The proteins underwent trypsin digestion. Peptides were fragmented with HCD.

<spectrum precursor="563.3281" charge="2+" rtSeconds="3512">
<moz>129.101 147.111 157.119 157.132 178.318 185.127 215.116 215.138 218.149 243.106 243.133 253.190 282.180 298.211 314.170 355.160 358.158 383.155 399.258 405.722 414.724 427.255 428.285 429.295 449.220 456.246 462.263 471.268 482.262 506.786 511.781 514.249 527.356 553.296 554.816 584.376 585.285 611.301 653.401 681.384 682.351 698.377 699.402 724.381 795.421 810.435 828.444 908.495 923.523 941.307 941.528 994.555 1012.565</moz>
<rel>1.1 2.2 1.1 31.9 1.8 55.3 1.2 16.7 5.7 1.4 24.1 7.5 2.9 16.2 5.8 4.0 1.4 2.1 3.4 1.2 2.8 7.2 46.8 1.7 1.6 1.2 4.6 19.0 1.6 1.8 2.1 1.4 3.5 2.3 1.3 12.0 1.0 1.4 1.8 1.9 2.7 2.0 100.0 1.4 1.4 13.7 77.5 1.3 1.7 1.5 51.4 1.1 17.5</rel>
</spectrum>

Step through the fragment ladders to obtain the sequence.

The precursor's neutral mass is 1124.642 Da, given m/z 563.3281 and charge 2+.

The y-ion series, read from the C-terminus, with a start of 19.018 (water plus a proton):
y1 147.111: +128.093 = K
y2 218.149: +71.038 = A
y4 428.285: +210.136 = a mass that would fit L/I + P
y5 527.356: +99.071 = V
y6 584.376: +57.020 = G
y7 699.402: +115.026 = possibly D
y8 828.444: +129.042 = E
y9 941.528: +113.084 = L/I
y10 1012.565: +71.037 = A
The last y ion falls 113.08 short of MH+, which corresponds to L/I

b ions in order from the N-terminus, measured from a proton (1.007):
b2 185.127: +184.120 = a mass that would fit A + L/I
b3 298.211: +113.084 = L/I
b4 427.255: +129.044 = E
b 698.377: +271.122 = a mass that would fit D + R
b 795.421: +97.044 = P
b 908.495: +113.074 = L/I
Delta (MH+ - H2O - last b): 199.14 = a mass that would fit A + K

Partial sequence: LALE{115.026}GVPLAK. Leu and Ile weigh the same, so both are written L.

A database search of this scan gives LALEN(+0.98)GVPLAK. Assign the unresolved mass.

N(+0.98) weighs 115.027, for the gap of 115.026.
Peptide mass: 1124.644 Da (calculated).

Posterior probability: 99%
Peak assignments:
y_1-H2O	129.10
y_1	147.11
a_2	157.13
b_2	185.13
LE-CO internal	215.14
y_2	218.15
LE internal	243.13
PLA internal	282.18
b_3	298.21
ALE internal	314.17
LEN(+0.98) internal	358.16
a_4	399.26
y_8-H2O++	405.72
y_8++	414.72
b_4	427.26
y_4	428.29
y_9-H2O++	462.26
y_9++	471.27
y_10++	506.79
y_5	527.36
p-NH3++	554.82
y_6	584.38
b_7	698.38
y_7	699.40
b_8	795.42
y_8-H2O	810.44
y_8	828.44
b_9	908.50
y_9-H2O	923.52
y_9	941.53
y_10-H2O	994.56
y_10	1012.57